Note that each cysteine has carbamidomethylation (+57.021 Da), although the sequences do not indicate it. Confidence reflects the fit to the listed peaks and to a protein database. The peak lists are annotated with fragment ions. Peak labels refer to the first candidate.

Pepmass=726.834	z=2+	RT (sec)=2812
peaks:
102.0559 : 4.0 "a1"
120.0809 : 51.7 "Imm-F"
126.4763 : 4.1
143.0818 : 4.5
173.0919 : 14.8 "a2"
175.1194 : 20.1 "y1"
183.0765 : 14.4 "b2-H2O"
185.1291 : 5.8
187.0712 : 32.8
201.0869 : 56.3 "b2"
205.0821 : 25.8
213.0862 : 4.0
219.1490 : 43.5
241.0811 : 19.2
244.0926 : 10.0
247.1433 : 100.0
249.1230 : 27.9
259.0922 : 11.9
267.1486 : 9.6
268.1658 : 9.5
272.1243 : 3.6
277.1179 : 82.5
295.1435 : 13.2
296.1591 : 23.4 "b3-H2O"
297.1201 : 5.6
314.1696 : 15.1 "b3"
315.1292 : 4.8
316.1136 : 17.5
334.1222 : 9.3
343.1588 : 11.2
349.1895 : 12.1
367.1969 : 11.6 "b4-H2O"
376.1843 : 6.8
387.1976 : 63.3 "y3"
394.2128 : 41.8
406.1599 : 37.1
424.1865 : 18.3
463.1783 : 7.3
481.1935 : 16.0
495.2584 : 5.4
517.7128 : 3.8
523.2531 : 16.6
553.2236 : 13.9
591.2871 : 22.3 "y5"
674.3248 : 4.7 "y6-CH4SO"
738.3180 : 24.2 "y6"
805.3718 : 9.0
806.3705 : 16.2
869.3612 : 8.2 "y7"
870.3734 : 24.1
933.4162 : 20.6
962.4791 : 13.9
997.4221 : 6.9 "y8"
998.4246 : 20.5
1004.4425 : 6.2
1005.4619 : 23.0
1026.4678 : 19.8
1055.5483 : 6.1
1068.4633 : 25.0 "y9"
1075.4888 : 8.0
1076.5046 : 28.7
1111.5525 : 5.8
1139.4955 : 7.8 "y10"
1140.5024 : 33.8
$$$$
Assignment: EAIAAQMM[+15.9949]GFPDR, 90%; EAIAAQM[+15.9949]MGFPDR, 5%
Share of listed intensity explained: 30%; Cleavages seen: 9 of 12; Source protein: Cyanate hydratase (cyn1, A0A8S9A359)

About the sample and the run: Source species: Sordaria macrospora. Experimental condition: strain: R19027 (wild type); genotype: wild type; genome: PRJNA391581; material: mycelium; time: 7 days; medium: BMM liquid medium; method: trypsin digestion, pH 8. The proteins had been digested by trypsin.